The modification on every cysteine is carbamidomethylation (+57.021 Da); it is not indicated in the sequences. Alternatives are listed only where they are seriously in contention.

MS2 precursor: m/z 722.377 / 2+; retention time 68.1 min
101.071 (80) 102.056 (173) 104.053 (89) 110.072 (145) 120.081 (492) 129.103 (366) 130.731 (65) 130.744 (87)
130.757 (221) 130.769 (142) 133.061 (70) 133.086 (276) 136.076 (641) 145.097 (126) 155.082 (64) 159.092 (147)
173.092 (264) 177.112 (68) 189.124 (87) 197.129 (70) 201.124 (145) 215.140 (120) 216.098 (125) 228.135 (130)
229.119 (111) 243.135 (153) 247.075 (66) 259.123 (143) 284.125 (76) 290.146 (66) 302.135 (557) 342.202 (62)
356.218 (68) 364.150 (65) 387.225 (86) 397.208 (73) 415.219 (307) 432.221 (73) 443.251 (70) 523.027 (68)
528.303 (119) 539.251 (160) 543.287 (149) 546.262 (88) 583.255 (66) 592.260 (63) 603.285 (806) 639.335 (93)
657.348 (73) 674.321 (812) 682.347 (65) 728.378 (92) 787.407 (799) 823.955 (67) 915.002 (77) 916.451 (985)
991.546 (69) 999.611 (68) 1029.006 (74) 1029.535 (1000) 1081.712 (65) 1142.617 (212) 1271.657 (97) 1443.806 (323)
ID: TAEILELAGNAARD (99%)
Modified residues: none
Formula: C60H102N18O23
Calculated mass: 1442.7365 Da
Order not shown by the fragments: T1-A2, R13-D14
Identified fragments:
290.15: y2
432.22: y4
546.26: y5
603.29: y6
674.32: y7
787.41: y8
916.45: y9
1029.54: y10
1142.62: y11
1271.66: y12
173.09: b2
302.14: b3
415.22: b4
528.30: b5
657.35: b6
155.08: b2-H2O
284.13: b3-H2O
397.21: b4-H2O
639.34: b6-H2O
145.10: a2
387.23: a4
215.14: int EI-CO
243.14: int EI
356.22: int EIL
102.06: immonium E

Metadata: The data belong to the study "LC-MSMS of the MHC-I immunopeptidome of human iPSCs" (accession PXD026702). The analysed material came from Homo sapiens. Recorded for this sample: strain: Fibro-iPSC; material: cells; treatment: untreated; extract: MHC class I immunoprecipitation (W6/32). Digestion enzyme: none used. Spectrometer: Q Exactive HF.